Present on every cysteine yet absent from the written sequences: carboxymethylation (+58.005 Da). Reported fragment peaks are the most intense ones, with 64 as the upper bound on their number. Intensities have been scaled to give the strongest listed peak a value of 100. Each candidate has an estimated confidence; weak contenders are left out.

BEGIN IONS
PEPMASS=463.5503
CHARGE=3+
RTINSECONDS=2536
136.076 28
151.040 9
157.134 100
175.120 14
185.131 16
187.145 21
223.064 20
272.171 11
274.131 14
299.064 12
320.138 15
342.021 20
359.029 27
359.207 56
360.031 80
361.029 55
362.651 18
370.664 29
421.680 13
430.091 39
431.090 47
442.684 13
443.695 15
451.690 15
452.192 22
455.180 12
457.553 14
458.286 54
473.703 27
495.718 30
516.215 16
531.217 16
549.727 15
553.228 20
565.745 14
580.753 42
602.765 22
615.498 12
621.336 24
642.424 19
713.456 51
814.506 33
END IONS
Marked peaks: 175.120 y(1) +R, 272.171 y(2) +P, 359.207 y(3) +S, 621.336 y(5) +YV, 495.718 y(8) 2+ +TE(ca)T, 553.228 y(9) 2+ +D, 602.765 y(10) 2+ +V, 185.131 b(2) +AL, 157.134 a(2), 457.553 prec-H2O 3+, 136.076 immonium Y
Proposed sequence: ALVDTETYVSPR plus a calcium ion in place of two protons (+37.947 Da), site not determined - 0.90
Measured neutral mass: 1387.629 Da

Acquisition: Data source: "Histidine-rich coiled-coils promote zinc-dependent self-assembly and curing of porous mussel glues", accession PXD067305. Organism: Mytilus edulis. The digestion used trypsin. The spectra were recorded on Orbitrap Fusion.